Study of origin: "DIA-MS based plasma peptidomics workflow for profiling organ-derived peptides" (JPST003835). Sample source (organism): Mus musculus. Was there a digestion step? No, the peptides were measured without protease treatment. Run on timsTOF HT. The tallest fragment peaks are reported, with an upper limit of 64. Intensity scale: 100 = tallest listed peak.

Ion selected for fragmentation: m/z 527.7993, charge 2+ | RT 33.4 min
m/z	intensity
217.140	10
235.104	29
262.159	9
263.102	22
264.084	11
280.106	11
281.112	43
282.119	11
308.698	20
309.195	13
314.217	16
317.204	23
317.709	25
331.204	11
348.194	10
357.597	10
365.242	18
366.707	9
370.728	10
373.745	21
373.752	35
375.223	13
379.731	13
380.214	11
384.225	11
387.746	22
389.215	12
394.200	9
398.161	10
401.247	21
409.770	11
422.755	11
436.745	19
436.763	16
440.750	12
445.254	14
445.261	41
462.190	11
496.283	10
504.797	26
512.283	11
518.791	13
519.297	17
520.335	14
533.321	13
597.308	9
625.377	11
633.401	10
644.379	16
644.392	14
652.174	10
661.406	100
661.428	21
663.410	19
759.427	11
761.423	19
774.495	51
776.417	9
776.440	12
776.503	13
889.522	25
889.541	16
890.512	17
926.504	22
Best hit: KGKSFLLDF 0.50; KGKSFILDF 0.50
The I/L forms fit the peaks equally well.
Peak annotations, taking the likeliest candidate: 661.406 -> b6 | 774.495 -> b7 | 281.112 -> y2 | 445.261 -> b8(2+) | 889.522 -> b8 | 387.746 -> b7(2+) | 263.102 -> y2-18 | 926.504 -> y8 | 401.247 -> b4 | 436.745 -> b8-17(2+) | 519.297 -> p-17(2+) | 644.379 -> b6-17 | 314.217 -> b3 | 518.791 -> p-18(2+) | 384.225 -> b4-17 | 331.204 -> b6(2+) | 348.194 -> internal-SFL | 394.200 -> y3